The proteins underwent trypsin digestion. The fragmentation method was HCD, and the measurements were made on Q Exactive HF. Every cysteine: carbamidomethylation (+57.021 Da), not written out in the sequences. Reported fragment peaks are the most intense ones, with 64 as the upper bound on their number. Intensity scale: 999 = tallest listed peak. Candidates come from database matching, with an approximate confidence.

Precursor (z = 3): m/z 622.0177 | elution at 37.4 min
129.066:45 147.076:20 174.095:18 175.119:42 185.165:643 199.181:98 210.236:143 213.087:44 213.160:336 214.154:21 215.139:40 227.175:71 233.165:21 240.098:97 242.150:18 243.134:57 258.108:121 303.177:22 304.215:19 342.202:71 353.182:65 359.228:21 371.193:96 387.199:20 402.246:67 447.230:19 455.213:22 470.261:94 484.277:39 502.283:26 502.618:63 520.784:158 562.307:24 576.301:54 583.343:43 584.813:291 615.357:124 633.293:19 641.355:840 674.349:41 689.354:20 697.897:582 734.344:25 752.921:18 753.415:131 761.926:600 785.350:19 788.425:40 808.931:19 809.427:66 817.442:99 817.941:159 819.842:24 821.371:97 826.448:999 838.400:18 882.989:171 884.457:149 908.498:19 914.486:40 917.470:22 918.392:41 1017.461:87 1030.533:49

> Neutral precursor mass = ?
Neutral mass = 3 × (m/z − 1.00728) = 1863.031 Da.

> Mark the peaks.
y1 (175.119) | y3 (303.177) | y4 (402.246) | y6 (615.357) | y9 (884.457) | y10++ (520.784) | y11++ (584.813) | y12++ (641.355) | y13++ (697.897) | y14++ (761.926) | y15++ (826.448) | y16++ (882.989) | b2 (213.160) | b3 (342.202) | b4 (470.261) | b5 (583.343) | y11-NH3++ (576.301) | y14-H2O++ (752.921) | y14-NH3++ (753.415) | y15-H2O++ (817.442) | y15-NH3++ (817.941) | a2 (185.165) | internal AG (129.066) | internal II-CO (199.181) | internal QI-CO (214.154) | internal LE-CO (215.139) | internal II (227.175) | internal EQ-H2O (240.098) | internal QI (242.150) | internal LE (243.134) | internal EQ (258.108) | internal LEQ-H2O (353.182) | internal LEQ (371.193) | internal LEQI (484.277)

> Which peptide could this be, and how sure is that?
1. VLEQIIQRPGDNVVAGR | near certain

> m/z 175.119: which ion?
m/z 175.119 is assigned as y1, that is, the last residue (R), charge 1+.

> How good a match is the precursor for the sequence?
Error in ppm: -0.7 (calculated m/z 622.0182).